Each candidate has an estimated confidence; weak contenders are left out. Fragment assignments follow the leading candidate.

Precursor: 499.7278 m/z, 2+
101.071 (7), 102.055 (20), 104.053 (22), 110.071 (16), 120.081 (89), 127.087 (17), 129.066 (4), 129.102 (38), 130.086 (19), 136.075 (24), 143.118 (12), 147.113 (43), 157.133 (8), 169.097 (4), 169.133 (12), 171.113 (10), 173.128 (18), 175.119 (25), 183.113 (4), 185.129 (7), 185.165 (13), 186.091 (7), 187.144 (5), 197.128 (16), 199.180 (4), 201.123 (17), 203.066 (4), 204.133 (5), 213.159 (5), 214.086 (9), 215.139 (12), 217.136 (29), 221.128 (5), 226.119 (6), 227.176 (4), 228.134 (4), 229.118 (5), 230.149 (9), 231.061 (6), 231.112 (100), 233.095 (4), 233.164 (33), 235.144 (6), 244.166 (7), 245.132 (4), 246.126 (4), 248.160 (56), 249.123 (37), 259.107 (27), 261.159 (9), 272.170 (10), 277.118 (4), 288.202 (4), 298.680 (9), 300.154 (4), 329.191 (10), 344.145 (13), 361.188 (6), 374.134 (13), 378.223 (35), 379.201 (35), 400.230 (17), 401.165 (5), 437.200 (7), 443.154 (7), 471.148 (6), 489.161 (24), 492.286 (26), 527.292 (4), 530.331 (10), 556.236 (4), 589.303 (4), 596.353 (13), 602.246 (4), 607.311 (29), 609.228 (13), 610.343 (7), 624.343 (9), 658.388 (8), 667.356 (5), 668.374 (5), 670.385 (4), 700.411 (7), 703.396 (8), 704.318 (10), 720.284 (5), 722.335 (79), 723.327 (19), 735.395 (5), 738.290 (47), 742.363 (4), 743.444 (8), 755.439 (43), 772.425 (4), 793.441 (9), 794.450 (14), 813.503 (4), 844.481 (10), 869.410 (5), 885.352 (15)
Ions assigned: 147.113 [y1] | 248.160 [y2] | 379.201 [y3] | 492.286 [y4] | 607.311 [y5] | 722.335 [y6] | 869.410 [y7] | 277.118 [b2] | 129.102 [y1-H2O] | 130.086 [y1-NH3] | 230.149 [y2-H2O] | 361.188 [y3-H2O] | 589.303 [y5-H2O] | 259.107 [b2-H2O] | 374.134 [b3-H2O] | 489.161 [b4-H2O] | 602.246 [b5-H2O] | 102.055 [a1] | 249.123 [a2] | 344.145 [int DDL] | 104.053 [Imm-M] | 120.081 [Imm-F]
Interpretation: EFDDLMTK - very high
PTMs: none | Molecular formula: C43H67N9O16S | Precursor mass error: -1.6 ppm | Explained intensity: 40% | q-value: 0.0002 | Neutral mass: 997.441 Da | Residues whose order the peaks leave open: none

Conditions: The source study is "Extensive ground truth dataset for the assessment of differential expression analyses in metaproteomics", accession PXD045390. Proteins were cut into peptides with trypsin. Instrument: Orbitrap Exploris 480, HCD.